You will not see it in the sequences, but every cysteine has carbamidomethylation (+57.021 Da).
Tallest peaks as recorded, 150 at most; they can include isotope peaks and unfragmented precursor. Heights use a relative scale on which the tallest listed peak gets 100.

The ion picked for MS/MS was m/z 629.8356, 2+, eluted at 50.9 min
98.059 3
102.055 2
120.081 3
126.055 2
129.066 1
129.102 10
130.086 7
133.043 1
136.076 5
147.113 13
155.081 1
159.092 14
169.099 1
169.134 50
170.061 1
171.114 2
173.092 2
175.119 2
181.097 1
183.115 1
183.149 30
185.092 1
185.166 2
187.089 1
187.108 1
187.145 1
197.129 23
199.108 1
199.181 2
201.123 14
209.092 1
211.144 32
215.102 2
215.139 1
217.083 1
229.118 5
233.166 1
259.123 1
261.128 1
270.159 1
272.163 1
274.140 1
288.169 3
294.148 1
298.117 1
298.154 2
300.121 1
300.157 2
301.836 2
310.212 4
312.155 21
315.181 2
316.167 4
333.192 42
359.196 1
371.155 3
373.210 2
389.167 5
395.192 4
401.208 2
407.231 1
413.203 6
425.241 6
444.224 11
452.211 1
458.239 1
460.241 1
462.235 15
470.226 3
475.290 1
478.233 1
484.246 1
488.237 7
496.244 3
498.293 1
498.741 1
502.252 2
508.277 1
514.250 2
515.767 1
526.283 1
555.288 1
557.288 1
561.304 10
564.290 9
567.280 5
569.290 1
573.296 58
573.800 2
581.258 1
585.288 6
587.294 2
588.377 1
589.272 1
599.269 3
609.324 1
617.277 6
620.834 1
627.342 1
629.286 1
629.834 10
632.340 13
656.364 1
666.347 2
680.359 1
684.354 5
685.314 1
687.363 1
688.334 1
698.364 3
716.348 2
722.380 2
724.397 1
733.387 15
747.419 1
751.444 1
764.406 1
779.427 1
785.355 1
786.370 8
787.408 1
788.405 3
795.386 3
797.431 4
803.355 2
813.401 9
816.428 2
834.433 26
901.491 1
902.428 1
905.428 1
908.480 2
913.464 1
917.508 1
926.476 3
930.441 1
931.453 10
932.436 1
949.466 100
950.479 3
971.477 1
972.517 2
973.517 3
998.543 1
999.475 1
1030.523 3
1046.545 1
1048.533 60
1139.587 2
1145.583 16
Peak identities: 147.113 -> y1, 333.192 -> y2, 462.235 -> y3, 561.304 -> y4, 632.340 -> y5, 733.387 -> y6, 834.433 -> y7, 949.466 -> y8, 1048.533 -> y9, 1145.583 -> y10, 573.296 -> y10^2+, 211.144 -> b2, 310.212 -> b3, 425.241 -> b4, 526.283 -> b5, 627.342 -> b6, 698.364 -> b7, 797.431 -> b8, 926.476 -> b9, 129.102 -> y1-H2O, 130.086 -> y1-NH3, 315.181 -> y2-H2O, 316.167 -> y2-NH3, 444.224 -> y3-H2O, 816.428 -> y7-H2O, 931.453 -> y8-H2O, 932.436 -> y8-NH3, 1030.523 -> y9-H2O, 515.767 -> y9-H2O^2+, 564.290 -> y10-H2O^2+, 407.231 -> b4-H2O, 508.277 -> b5-H2O, 609.324 -> b6-H2O, 680.359 -> b7-H2O, 779.427 -> b8-H2O, 908.480 -> b9-H2O, 183.149 -> a2, 498.293 -> a5, 620.834 -> parent-H2O^2+, 629.834 -> parent^2+, 155.081 -> int. TA-H2O, 169.134 -> int. PV-CO, 171.114 -> int. AV, 173.092 -> int. TA, 187.108 -> int. VD-CO, 197.129 -> int. PV, 201.123 -> int. VE-CO, 215.102 -> int. VD, 217.083 -> int. DT, 229.118 -> int. VE, 274.140 -> int. TTA, 300.157 -> int. AVE, 312.155 -> int. PVD, 373.210 -> int. TTAV, 389.167 -> int. DTTA, 413.203 -> int. PVDT, 514.250 -> int. PVDTT, 585.288 -> int. PVDTTA, 102.055 -> immonium E, 159.092 -> immonium W, 573.800 -> y10^2+ M+1
Candidate peptides:
1. LPVDTTAVEWK (99%)
Modified residues: none
Molecular formula: C58H91N13O18
Calculated monoisotopic mass: 1257.6605 Da
Mass error: -3.1 ppm
Bonds covered: 10 of 10
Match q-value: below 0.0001
From protein: DM2 domain-containing protein (SMACR_07805, A0A8S8ZKA4)
Order taken from the database: none

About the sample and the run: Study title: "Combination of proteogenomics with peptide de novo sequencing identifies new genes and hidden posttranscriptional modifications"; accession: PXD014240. Species of origin: Sordaria macrospora. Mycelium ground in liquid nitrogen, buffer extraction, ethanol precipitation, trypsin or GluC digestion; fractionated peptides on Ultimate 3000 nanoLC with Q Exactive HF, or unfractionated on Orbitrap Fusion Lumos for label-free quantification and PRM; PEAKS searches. Digestion was done with trypsin.